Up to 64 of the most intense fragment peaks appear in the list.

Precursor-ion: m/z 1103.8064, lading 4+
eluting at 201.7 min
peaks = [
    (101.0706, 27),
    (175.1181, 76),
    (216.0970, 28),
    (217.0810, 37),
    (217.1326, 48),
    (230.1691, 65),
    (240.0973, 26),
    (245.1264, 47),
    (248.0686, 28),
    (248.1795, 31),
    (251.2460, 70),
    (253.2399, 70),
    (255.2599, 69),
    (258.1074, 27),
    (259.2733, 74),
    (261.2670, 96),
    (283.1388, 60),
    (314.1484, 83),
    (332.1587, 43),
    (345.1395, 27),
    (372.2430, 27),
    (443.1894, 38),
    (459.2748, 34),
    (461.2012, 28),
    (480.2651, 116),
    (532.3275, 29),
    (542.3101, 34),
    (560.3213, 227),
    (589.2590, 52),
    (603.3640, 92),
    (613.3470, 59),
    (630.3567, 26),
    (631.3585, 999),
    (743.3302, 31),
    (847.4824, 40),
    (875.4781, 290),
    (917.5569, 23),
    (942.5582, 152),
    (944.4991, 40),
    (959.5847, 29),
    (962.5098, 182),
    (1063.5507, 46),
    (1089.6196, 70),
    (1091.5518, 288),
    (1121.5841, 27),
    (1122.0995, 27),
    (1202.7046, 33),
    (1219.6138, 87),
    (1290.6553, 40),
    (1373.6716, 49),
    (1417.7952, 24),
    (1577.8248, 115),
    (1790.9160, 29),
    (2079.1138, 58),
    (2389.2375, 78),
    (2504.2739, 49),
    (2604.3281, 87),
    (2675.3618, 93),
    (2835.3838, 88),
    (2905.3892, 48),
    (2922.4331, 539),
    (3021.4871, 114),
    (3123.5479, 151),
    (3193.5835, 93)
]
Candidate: (+229.16)-AASTAPFSEQATVSC(+57.02)ATNFYGTLNVC(+57.02)NTLFPLLRPHAR
Posterior probability: 0.99
Chemical formula: C192[13C]4H304N53[15N]O58S2
Theoretical neutral mass: 4411.2045 Da
Precursor mass error: -1.8 ppm
Backbone bonds with an ion: 20 of 37
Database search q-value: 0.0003
Peak annotations: immonium Q 101.0706, y1 175.1181, int(TN) 216.0970, int(SE) 217.0810, int(PF-CO) 217.1326, tag ion 230.1691, int(EQ-H2O) 240.0973, int(PF) 245.1264, int(SC(+57.02)) 248.0686, int(EQ) 258.1074, int(PFS-H2O) 314.1484, int(PFS) 332.1587, int(SEQ) 345.1395, b2 372.2430, b3 459.2748, int(PFSE) 461.2012, y4 480.2651, a4 532.3275, b4-H2O 542.3101, b4 560.3213, int(PFSEQ) 589.2590, a5 603.3640, b5-H2O 613.3470, b5 631.3585, a7 847.4824, b7 875.4781, y8-NH3 942.5582, b8-H2O 944.4991, y8 959.5847, b8 962.5098, a9 1063.5507, y9-NH3 1089.6196, b9 1091.5518, y19²⁺ 1121.5841, y10-NH3 1202.7046, b10 1219.6138, b11 1290.6553, b12-H2O 1373.6716, y12-NH3 1417.7952, y13-NH3 1577.8248, y18 2079.1138, y20 2389.2375, y22 2604.3281, y23 2675.3618, y24 2835.3838, y25-NH3 2905.3892, y25 2922.4331, y26 3021.4871, y28 3193.5835

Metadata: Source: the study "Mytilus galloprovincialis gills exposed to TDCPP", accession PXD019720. organism=Mytilus galloprovincialis. Experimental condition: run type: fraction series; material: gills; mixed conditions: control, solvent control (acetone) and TDCPP 10 µg/L at 7 and 28 days; extract: high pH reversed-phase peptide fraction; fraction: fraction 8. The digesting enzyme was trypsin. Data were collected on LTQ Orbitrap Elite.